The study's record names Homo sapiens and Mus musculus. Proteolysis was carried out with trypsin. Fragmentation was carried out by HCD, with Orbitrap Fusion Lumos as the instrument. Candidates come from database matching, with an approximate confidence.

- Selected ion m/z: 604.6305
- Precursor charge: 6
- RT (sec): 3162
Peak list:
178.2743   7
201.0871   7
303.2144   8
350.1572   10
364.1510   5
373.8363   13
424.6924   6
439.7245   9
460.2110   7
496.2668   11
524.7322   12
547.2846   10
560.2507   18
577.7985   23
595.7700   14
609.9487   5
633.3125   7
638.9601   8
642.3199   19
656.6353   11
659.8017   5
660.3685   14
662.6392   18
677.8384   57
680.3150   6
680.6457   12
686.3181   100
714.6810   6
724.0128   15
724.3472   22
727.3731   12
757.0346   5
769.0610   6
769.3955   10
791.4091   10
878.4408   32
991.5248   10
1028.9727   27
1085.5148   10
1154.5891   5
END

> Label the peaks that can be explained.
303.21 = y_2 +RK, 547.28 = y_4 +ED, 660.37 = y_5 +L, 791.41 = y_6 +M, 878.44 = y_7 +S, 439.72 = y_7^2, 991.52 = y_8 +L, 496.27 = y_8^2, 1154.59 = y_9 +Y, 577.80 = y_9^2, 642.32 = y_10^2 +E, 677.84 = y_11^2 +A, 727.37 = y_12^2 +V, 769.06 = y_20^3, 424.69 = b_7^2, 460.21 = b_8^2 +A, 524.73 = b_9^2 +E, 350.16 = b_9^3, 560.25 = b_10^2 +A, 373.84 = b_10^3, 595.77 = b_11^2 +A, 659.80 = b_12^2 +Q, 609.95 = b_16^3, 638.96 = b_17^3 +S, 662.64 = b_18^3 +A, 1028.97 = b_19^2 +A, 686.32 = b_19^3, 1085.51 = b_20^2 +L, 724.01 = b_20^3, 757.03 = b_21^3 +V, 633.31 = y_10-H2O^2, 201.09 = int AE, 364.15 = int AEY, 724.35 = b_20^3 isotope, 769.40 = y_20^3 isotope

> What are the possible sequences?
HSERSNHAEAAQC(cam)LVHSAALVAEYLSMLEDRK, confident

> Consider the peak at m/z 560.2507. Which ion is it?
The ion b_10^2 accounts for m/z 560.2507: the first 10 residues (HSERSNHAEA), charge 2+.

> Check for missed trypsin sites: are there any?
2, on the C-terminal side of R4 and R31.

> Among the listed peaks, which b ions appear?
b7, b8, b9, b10, b11, b12, b16, b17, b18, b19, b20 and b21.

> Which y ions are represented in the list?
y2, y4, y5, y6, y7, y8, y9, y10, y11, y12 and y20.